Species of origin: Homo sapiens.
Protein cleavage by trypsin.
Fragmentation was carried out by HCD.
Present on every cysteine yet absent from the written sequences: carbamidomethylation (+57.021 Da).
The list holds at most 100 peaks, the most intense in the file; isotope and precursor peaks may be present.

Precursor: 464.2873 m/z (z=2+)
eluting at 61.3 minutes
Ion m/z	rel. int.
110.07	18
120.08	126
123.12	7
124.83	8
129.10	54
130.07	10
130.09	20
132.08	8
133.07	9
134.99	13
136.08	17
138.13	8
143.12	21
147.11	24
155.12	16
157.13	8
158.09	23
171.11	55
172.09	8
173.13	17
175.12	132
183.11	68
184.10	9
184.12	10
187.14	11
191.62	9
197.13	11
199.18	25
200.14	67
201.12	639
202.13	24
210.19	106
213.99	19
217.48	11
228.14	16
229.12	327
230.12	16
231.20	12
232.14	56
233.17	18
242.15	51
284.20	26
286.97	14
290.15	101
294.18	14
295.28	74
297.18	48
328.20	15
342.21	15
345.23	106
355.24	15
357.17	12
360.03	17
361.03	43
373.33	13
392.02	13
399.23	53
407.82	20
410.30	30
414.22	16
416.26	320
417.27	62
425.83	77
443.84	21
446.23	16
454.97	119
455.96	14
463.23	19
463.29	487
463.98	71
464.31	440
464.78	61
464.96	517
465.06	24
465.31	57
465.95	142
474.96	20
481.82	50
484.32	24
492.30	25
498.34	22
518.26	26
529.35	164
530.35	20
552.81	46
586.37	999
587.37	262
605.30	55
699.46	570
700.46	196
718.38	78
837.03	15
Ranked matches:
- N(+0.98)LLGLALGR	99%
Elemental formula: C41H74N12O12
Calculated monoisotopic mass: 926.5549 Da
Bond coverage: 7 of 8
Species: Homo sapiens
Neutral mass: 926.560 Da
Order taken from the database: N1-L2
Assigned peaks:
143.12: internal-LG-CO
158.09: y_1-NH3
171.11: internal-LG
175.12: y_1
201.12: a_2
202.13: a_2 13C
229.12: b_2
230.12: b_2 13C
232.14: y_2
242.15: internal-GLA
284.20: internal-LLG
328.20: y_3-NH3
342.21: b_3
345.23: y_3
355.24: internal-LGLA
399.23: b_4
416.26: y_4
417.27: y_4 13C
529.35: y_5
530.35: y_5 13C
586.37: y_6
587.37: y_6 13C
699.46: y_7
700.46: y_7 13C